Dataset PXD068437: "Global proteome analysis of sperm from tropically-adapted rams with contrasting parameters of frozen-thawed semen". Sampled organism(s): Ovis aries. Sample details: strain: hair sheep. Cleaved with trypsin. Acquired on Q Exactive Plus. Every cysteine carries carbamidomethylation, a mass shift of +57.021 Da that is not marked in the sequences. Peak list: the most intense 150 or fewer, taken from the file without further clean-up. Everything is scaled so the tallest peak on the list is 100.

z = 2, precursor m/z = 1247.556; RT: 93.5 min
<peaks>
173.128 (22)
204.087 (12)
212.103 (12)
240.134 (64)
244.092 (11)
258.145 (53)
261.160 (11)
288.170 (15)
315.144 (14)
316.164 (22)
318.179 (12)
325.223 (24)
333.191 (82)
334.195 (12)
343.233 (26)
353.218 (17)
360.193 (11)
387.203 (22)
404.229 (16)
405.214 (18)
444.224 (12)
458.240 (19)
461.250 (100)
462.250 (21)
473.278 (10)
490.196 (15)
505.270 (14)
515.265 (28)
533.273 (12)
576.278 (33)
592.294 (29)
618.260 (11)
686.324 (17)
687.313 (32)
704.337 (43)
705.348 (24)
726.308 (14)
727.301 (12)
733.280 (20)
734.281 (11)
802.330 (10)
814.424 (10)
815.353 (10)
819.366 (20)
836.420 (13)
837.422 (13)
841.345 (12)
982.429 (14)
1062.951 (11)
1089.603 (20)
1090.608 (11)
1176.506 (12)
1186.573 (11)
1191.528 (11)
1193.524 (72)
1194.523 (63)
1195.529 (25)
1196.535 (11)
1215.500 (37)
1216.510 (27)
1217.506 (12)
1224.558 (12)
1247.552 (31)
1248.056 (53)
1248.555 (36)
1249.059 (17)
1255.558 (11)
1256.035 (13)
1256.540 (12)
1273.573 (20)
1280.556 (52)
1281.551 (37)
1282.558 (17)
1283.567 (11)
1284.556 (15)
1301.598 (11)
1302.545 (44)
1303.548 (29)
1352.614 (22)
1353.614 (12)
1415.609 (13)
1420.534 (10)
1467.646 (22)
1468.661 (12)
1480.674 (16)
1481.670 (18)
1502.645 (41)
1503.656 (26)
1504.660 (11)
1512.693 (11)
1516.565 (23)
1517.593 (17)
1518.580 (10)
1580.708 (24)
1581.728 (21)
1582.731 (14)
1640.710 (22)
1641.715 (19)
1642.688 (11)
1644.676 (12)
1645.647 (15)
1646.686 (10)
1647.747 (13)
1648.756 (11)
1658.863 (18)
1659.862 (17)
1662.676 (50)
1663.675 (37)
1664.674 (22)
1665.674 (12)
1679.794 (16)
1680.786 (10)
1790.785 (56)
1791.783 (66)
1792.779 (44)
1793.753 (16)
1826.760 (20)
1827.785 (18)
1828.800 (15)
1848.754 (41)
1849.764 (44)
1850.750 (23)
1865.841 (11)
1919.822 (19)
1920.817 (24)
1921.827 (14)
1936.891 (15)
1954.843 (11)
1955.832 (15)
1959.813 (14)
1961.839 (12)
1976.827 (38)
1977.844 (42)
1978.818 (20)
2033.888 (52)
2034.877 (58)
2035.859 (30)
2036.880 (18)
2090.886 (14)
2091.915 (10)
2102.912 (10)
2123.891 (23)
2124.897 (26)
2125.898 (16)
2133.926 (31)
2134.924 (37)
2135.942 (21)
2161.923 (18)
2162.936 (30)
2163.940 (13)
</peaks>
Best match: no confident match